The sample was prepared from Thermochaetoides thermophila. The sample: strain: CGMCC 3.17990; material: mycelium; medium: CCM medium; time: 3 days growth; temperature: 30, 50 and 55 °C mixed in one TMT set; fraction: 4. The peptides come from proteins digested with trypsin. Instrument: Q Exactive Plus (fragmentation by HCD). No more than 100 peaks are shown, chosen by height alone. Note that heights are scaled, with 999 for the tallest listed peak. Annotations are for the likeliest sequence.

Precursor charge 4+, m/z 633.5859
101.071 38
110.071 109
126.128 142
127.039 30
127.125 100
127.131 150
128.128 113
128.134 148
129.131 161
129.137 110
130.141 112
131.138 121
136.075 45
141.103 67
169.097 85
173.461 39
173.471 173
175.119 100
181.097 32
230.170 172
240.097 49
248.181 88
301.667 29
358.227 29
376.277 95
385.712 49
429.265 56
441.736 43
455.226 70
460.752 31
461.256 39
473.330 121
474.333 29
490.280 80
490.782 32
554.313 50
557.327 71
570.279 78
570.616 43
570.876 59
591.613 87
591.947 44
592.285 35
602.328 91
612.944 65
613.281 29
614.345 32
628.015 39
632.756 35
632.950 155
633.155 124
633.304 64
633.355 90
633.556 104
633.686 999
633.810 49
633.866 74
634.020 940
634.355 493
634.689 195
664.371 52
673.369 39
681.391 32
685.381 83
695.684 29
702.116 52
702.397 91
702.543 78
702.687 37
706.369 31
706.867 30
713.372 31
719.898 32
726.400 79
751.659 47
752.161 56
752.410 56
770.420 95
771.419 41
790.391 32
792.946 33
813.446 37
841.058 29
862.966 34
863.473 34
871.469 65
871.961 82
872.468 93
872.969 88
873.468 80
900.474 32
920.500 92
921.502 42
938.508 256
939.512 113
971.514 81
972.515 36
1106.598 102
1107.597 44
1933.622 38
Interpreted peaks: 175.119 y1 +R, 602.328 y6, 301.667 y6^2, 673.369 y7 +A, 770.420 y8 +P, 385.712 y8^2, 938.508 y10 +PA, 1106.598 y12 +PA, 429.265 b2 +[+229.1629]-AQ, 557.327 b3 +Q, 685.381 b4 +Q, 813.446 b5 +Q, 900.474 b6 +S, 971.514 b7 +A, 752.410 y8-H2O, 920.500 y10-H2O, 460.752 y10-H2O^2, 455.226 int(PTQQ), 101.071 imm(Q), 230.170 cleaved tag, 126.128 reporter ion, 127.125 reporter ion, 127.131 reporter ion, 128.128 reporter ion, 128.134 reporter ion, 129.131 reporter ion, 129.137 reporter ion, 130.141 reporter ion, 131.138 reporter ion, 771.419 y8 iso1, 921.502 y10-H2O iso1, 939.512 y10 iso1, 972.515 b7 iso1, 1107.597 y12 iso1
Ranked matches:
* [+229.1629]-AQQQQSAPTQQPAPAPAPATTGR, probability 99%
Molecular formula: C104[13C]4H176N33[15N]O36
Error: +2.1 ppm
Bond coverage: 12 of 22
Measured neutral mass: 2530.314 Da
Stretches of unproven order: A1-Q2, P8-Q11, P12-A13, P14-A15, P18-G22